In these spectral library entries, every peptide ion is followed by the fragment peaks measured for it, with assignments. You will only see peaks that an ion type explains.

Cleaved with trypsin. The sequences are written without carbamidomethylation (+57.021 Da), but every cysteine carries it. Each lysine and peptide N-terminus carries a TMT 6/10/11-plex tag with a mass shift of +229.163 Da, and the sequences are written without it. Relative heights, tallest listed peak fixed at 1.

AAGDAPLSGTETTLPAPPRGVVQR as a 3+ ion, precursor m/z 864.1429
Mz = 175.119 | h = 0.534 | ann = y1
Mz = 183.149 | h = 0.090 | ann = internal PL-CO
Mz = 211.145 | h = 0.074 | ann = internal PL
Mz = 230.170 | h = 0.578 | ann = tag ion
Mz = 231.097 | h = 0.071 | ann = internal TE
Mz = 273.212 | h = 0.196 | ann = a1
Mz = 284.122 | h = 0.076 | ann = internal DAP
Mz = 301.207 | h = 0.269 | ann = b1
Mz = 372.244 | h = 0.161 | ann = b2
Mz = 413.236 | h = 0.085 | ann = internal TTLP
Mz = 429.266 | h = 0.139 | ann = b3
Mz = 446.264 | h = 0.125 | ann = y8-NH3²⁺
Mz = 454.775 | h = 0.183 | ann = y8²⁺
Mz = 538.817 | h = 0.095 | ann = y10²⁺
Mz = 544.292 | h = 1.000 | ann = b4
Mz = 558.332 | h = 0.109 | ann = y5
Mz = 615.330 | h = 0.602 | ann = b5
Mz = 696.411 | h = 0.102 | ann = y13²⁺
Mz = 696.910 | h = 0.156 | ann = y13²⁺ isotope
Mz = 825.464 | h = 0.295 | ann = b7
Mz = 858.468 | h = 0.113 | ann = parent-NH3³⁺
Mz = 891.513 | h = 0.214 | ann = y8-NH3
Mz = 912.501 | h = 0.105 | ann = b8
Mz = 1015.563 | h = 0.080 | ann = y20-NH3²⁺
Mz = 1024.065 | h = 0.221 | ann = y20²⁺
Mz = 1059.604 | h = 0.367 | ann = y10-NH3
Mz = 1076.638 | h = 0.096 | ann = y10
Confidence in the match: near certain, 99%

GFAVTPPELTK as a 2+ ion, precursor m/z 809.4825
Mz = 120.081 | h = 0.058 | ann = immonium F
Mz = 171.113 | h = 0.052 | ann = internal AV
Mz = 227.102 | h = 0.073 | ann = internal PE
Mz = 230.170 | h = 0.882 | ann = tag ion
Mz = 259.196 | h = 0.064 | ann = a1
Mz = 287.191 | h = 0.263 | ann = b1
Mz = 324.155 | h = 0.044 | ann = internal PPE
Mz = 376.275 | h = 0.515 | ann = y1
Mz = 406.264 | h = 0.209 | ann = a2
Mz = 434.259 | h = 0.439 | ann = b2
Mz = 437.239 | h = 0.070 | ann = internal PPEL
Mz = 457.280 | h = 0.101 | ann = y6²⁺
Mz = 477.323 | h = 0.205 | ann = y2
Mz = 505.296 | h = 0.850 | ann = b3
Mz = 538.287 | h = 0.046 | ann = internal PPELT
Mz = 576.368 | h = 0.255 | ann = a4
Mz = 590.405 | h = 0.233 | ann = y3
Mz = 604.364 | h = 0.831 | ann = b4
Mz = 677.417 | h = 0.113 | ann = a5
Mz = 687.401 | h = 0.087 | ann = b5-H2O
Mz = 701.438 | h = 0.043 | ann = y4-H2O
Mz = 705.412 | h = 0.568 | ann = b5
Mz = 719.450 | h = 0.064 | ann = y4
Mz = 816.502 | h = 0.321 | ann = y5
Mz = 913.553 | h = 1.000 | ann = y6
Mz = 1014.603 | h = 0.172 | ann = y7
Confidence in the match: near certain, 99%

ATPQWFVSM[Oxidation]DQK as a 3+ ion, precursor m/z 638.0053
Mz = 120.081 | h = 0.567 | ann = immonium F
Mz = 159.091 | h = 0.654 | ann = immonium W
Mz = 230.170 | h = 1.000 | ann = tag ion
Mz = 301.206 | h = 0.088 | ann = b1
Mz = 376.275 | h = 0.863 | ann = y1
Mz = 402.254 | h = 0.281 | ann = b2
Mz = 487.307 | h = 0.083 | ann = y2-NH3
Mz = 504.334 | h = 0.297 | ann = y2
Mz = 599.373 | h = 0.060 | ann = a4
Mz = 619.359 | h = 0.180 | ann = y3
Mz = 627.365 | h = 0.593 | ann = b4
Mz = 702.392 | h = 0.088 | ann = y4-CH4SO
Mz = 785.449 | h = 0.124 | ann = a5
Mz = 789.429 | h = 0.186 | ann = y5-CH4SO
Mz = 813.442 | h = 0.240 | ann = b5
Mz = 888.492 | h = 0.073 | ann = y6-CH4SO
Mz = 960.503 | h = 0.055 | ann = b6
Confidence in the match: near certain, 99%